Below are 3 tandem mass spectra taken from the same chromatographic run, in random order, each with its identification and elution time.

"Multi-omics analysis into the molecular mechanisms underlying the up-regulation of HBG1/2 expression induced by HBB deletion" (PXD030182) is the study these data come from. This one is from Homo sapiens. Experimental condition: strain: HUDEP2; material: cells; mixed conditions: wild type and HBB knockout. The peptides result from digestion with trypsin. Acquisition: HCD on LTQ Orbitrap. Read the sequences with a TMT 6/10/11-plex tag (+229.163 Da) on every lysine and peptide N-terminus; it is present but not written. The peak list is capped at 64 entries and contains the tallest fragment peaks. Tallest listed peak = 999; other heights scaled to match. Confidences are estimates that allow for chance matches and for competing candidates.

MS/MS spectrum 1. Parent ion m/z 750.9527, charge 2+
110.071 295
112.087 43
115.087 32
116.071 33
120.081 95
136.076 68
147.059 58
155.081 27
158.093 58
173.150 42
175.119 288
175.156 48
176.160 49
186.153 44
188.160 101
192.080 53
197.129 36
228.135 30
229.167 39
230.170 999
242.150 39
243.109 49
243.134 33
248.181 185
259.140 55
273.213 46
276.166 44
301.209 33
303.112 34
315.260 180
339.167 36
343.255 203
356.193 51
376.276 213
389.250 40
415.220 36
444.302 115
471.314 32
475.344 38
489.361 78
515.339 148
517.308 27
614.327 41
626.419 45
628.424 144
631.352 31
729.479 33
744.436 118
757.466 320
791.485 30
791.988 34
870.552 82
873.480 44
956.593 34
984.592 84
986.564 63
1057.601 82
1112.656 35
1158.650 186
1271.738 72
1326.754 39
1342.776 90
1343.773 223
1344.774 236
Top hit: LTALEINQITR
Chance of being right: 99%
Explained peaks:
230.170  tag ion
757.466  b5
175.119  y1
343.255  b1
1158.650  y10
315.260  a1
515.339  b3
628.424  b4
744.436  y6
444.302  b2
984.592  b7
870.552  b6
1057.601  y9
986.564  y8
158.093  y1-17
259.140  y2-17
356.193  int INQ
276.166  y2
873.480  y7
112.087  immonium R-17
614.327  y5-17
389.250  y3
415.220  int TALE
1112.656  b8
956.593  a7
631.352  y5
517.308  y4
Elution time: 92.1 minutes

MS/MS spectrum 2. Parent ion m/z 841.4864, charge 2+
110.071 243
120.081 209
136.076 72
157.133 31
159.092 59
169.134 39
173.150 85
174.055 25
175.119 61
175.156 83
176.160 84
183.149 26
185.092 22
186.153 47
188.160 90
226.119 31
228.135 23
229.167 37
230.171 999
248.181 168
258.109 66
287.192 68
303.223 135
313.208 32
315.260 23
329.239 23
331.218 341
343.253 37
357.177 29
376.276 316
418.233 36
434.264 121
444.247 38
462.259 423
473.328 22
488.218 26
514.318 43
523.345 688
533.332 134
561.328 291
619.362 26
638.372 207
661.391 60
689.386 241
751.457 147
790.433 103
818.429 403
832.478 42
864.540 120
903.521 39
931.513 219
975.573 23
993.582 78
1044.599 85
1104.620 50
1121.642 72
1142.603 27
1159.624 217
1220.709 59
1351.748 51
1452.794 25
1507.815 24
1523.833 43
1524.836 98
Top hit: TMVQELLDFK
Chance of being right: 99%
Explained peaks:
230.171  tag ion
523.345  y2
462.259  b2
818.429  b5
331.218  b1
376.276  y1
561.328  b3
689.386  b4
931.513  b6
1159.624  b8
120.081  immonium F
638.372  y3
751.457  y4
303.223  a1
533.332  a3
434.264  a2
864.540  y5
790.433  a5
1044.599  b7
993.582  y6
1121.642  y7
258.109  int QE
661.391  a4
1220.709  y8
1351.748  y9
1104.620  y7-17
832.478  p-18(2+)
903.521  a6
444.247  b2-18
357.177  int VQE
1142.603  b8-17
488.218  int MVQE
228.135  int VQ
975.573  y6-18
Elution time: 115.3 minutes

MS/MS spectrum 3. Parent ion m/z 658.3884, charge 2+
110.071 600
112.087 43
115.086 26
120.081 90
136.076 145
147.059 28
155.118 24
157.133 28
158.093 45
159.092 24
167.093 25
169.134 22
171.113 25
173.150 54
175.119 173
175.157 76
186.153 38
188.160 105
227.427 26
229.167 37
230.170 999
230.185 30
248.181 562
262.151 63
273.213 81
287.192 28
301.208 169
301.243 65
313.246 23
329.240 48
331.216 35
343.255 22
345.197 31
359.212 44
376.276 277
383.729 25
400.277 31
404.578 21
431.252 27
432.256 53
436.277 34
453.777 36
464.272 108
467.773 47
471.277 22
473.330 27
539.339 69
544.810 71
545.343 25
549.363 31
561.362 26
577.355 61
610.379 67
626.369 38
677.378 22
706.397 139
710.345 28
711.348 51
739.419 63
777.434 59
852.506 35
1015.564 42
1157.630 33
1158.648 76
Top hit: AYLEAYK
Chance of being right: 99%
Explained peaks:
230.170  tag ion
376.276  y1
301.208  b1
136.076  immonium Y
706.397  b4
464.272  b2
273.213  a1
539.339  y2
610.379  y3
739.419  y4
577.355  b3
777.434  b5
1015.564  y6
852.506  y5
436.277  a2
549.363  a3
Elution time: 70.4 minutes